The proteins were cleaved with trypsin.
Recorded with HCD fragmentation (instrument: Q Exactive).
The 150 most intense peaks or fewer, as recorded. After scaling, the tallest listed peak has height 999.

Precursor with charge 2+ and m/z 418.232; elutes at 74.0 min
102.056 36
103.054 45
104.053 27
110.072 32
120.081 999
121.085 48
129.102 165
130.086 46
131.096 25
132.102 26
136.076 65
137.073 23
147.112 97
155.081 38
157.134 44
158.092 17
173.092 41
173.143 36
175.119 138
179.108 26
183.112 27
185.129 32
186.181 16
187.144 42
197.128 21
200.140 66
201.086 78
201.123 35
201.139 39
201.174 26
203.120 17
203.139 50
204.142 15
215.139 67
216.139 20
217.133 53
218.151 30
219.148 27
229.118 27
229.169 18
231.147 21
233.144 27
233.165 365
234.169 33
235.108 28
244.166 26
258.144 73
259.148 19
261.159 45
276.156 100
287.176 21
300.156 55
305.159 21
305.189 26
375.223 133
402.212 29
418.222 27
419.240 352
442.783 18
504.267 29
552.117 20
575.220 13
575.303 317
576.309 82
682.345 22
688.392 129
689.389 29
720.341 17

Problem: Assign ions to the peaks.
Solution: 147.112 (y1), 276.156 (y2), 375.223 (y3), 504.267 (y4), 575.303 (y5), 688.392 (y6), 261.159 (b2), 129.102 (y1-H2O), 130.086 (y1-NH3), 258.144 (y2-H2O), 233.165 (a2), 157.134 (int. LA-CO), 173.092 (int. AE-CO), 185.129 (int. LA), 201.086 (int. AE), 201.123 (int. EV-CO), 229.118 (int. EV), 300.156 (int. AEV), 102.056 (immonium E), 120.081 (immonium F), 121.085 (immonium F iso1), 234.169 (a2 iso1), 259.148 (y2-H2O iso1), 576.309 (y5 iso1), 689.389 (y6 iso1)

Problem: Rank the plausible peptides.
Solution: FLAEVEK (confidence 99%)

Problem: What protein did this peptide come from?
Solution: Rhodanese domain-containing protein (LOC112293739, A9SIC2), residues 130 to 136.

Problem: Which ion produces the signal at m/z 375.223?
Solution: Identity of m/z 375.223: y3 - the last 3 residues (VEK), charge 1+.

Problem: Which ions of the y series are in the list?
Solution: y1, y2, y3, y4, y5 and y6.